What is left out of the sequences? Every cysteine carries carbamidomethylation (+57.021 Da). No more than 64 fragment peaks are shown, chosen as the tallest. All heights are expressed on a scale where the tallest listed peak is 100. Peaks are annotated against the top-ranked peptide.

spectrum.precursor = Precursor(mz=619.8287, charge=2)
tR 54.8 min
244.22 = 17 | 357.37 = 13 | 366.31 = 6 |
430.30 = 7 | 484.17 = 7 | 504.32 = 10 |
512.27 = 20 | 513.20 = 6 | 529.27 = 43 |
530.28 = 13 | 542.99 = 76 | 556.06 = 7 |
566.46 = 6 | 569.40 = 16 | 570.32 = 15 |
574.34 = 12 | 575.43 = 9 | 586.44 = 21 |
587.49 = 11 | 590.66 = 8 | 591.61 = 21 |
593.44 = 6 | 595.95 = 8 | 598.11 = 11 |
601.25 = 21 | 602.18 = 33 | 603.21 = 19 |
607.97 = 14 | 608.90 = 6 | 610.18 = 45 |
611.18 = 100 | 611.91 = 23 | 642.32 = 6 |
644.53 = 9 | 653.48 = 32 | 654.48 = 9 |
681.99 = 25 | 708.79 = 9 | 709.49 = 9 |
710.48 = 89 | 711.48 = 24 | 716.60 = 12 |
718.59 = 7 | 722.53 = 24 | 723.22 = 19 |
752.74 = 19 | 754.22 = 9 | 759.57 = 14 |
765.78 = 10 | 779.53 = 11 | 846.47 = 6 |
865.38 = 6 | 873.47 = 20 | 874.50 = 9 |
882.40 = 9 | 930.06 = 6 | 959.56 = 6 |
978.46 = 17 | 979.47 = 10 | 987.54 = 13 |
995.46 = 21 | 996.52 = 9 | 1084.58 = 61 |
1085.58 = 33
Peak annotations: 244.22 y2 +PK, 357.37 y3 +L, 653.48 y6 +PAQ, 710.48 y7 +G, 873.47 y8 +Y, 987.54 y9 +N, 1084.58 y10 +P, 542.99 y10^2, 591.61 y11^2 +P, 366.31 b4, 529.27 b5 +Y, 586.44 b6 +G, 882.40 b9 +PAQ, 995.46 b10 +L, 512.27 b5-17, 865.38 b9-17, 978.46 b10-17, 611.18 parent-18^2, 513.20 b5-17+i, 530.28 b5+i, 587.49 b6+i, 654.48 y6+i, 711.48 y7+i, 874.50 y8+i, 979.47 b10-17+i, 996.52 b10+i, 1085.58 y10+i
Candidate: GPPNYGPAQLPK - 0.99
Modifications: none; Precursor error: -2.2 ppm; Matched intensity: 59%; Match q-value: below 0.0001; Precursor neutral mass: 1237.643 Da; Order not fixed by the main ion series: P7-Q9, P11-K12

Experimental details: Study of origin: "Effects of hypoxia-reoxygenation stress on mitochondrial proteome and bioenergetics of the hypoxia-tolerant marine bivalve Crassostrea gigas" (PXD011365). The sample was taken from Magallana gigas. Conditions of this sample: material: gill mitochondria; extract: phosphoprotein-enriched mitochondrial proteins. Digestion was done with trypsin. The experiment used CID for fragmentation. Fragment m/z values are accurate only to about 0.5.